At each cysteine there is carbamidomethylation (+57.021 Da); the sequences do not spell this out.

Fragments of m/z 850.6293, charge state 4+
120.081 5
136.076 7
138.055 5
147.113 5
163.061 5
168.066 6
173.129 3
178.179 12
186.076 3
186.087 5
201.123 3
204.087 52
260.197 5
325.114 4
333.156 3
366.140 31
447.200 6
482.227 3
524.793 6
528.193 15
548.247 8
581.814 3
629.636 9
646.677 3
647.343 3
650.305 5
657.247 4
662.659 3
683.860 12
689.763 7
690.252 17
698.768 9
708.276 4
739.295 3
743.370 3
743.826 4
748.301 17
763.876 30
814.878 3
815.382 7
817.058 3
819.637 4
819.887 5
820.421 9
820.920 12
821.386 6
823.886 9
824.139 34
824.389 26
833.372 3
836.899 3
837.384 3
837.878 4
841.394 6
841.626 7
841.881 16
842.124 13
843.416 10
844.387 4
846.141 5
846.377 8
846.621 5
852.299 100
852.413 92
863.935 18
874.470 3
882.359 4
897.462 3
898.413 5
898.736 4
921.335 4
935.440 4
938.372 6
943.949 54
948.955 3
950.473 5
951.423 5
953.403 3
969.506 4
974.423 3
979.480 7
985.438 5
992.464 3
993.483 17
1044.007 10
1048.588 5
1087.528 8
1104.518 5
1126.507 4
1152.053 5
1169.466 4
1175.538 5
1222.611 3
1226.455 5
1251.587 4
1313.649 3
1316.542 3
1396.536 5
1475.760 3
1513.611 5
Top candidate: ANFNTCTECQSTVCSLCGFNPNPHLTEIK (prob. 99%)
Mods: only the fixed ones; Formula: C141H219N41O49S4; Calculated mass: 3398.4788 Da; Precursor error: +2.7 ppm; Backbone bonds with an ion: 18 of 28; Protein: Protein piccolo (Pclo, Q9QYX7); Taxon: Mus musculus; Precursor neutral mass: 3398.488 Da; Residues whose order the peaks leave open: A1-N2, T7-E8, C9-Q10, G18-F19, P21-E27
Peak labels: y1 at 147.113, y2 at 260.197, y9 at 1048.588, y9++ at 524.793, y10++ at 581.814, y12++ at 683.860, y13++ at 763.876, y14++ at 820.421, y15++ at 863.935, y16++ at 943.949, y16+++ at 629.636, y17++ at 993.483, y17+++ at 662.659, y18++ at 1044.007, y19++ at 1087.528, y21+++ at 821.386, y24+++ at 951.423, b2 at 186.087, b3 at 333.156, b4 at 447.200, b5 at 548.247, b6 at 708.276, b8 at 938.372, b10 at 1226.455, b13 at 1513.611, y16-NH3++ at 935.440, b8-NH3 at 921.335, b12-H2O at 1396.536, parent-NH3++++ at 846.377, imm(F) at 120.081, y14++ M+1 at 820.920, parent-NH3++++ M+1 at 846.621

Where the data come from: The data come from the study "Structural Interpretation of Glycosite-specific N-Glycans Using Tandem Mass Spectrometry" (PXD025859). Conditions of this sample: organism: Mus musculus; material: brain; treatment: untreated; extract: MAX glycopeptide enrichment. Proteolytic enzyme: trypsin. The spectra come from Orbitrap Fusion Lumos, and fragmentation was by HCD.